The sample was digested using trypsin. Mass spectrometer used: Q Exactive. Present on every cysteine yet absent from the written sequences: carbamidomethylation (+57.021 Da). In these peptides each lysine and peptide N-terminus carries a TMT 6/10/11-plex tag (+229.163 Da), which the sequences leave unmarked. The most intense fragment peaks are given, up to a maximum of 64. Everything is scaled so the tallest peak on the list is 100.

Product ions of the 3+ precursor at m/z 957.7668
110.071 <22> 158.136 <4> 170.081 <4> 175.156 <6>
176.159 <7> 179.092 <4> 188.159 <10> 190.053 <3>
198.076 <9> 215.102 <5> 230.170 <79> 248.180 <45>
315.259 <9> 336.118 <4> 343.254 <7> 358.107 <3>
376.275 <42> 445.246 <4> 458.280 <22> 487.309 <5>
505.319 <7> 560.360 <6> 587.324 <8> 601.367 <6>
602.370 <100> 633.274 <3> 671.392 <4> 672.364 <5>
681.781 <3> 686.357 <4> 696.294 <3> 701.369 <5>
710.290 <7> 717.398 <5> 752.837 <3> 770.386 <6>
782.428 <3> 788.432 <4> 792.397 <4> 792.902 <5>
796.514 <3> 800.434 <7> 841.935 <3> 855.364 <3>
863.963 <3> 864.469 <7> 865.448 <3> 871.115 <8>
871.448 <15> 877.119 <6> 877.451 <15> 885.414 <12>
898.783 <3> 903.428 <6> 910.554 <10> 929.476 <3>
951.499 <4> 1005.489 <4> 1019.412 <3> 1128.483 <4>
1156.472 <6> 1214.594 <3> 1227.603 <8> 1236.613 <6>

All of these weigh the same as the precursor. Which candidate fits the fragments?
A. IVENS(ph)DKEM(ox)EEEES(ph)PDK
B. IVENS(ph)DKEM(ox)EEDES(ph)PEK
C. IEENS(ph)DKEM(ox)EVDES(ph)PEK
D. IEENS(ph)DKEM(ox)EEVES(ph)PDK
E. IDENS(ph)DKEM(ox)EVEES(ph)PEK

E, sequence IDENS(ph)DKEM(ox)EVEES(ph)PEK. Compare the matched b and y ions: 2 for A, 4 for B, 4 for C, 2 for D and 7 for E.

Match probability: 99%
What each peak is: 230.170 -> intact tag; 315.259 -> a1; 343.254 -> b1; 376.275 -> y1; 458.280 -> b2; 487.309 -> y2-H2O; 505.319 -> y2; 587.324 -> b3; 602.370 -> y3; 671.392 -> y4-H3PO4; 686.357 -> b8-H3PO4(2+); 701.369 -> b4; 770.386 -> b5-H3PO4; 800.434 -> y5-H3PO4; 885.414 -> b6-H3PO4; 929.476 -> y6-H3PO4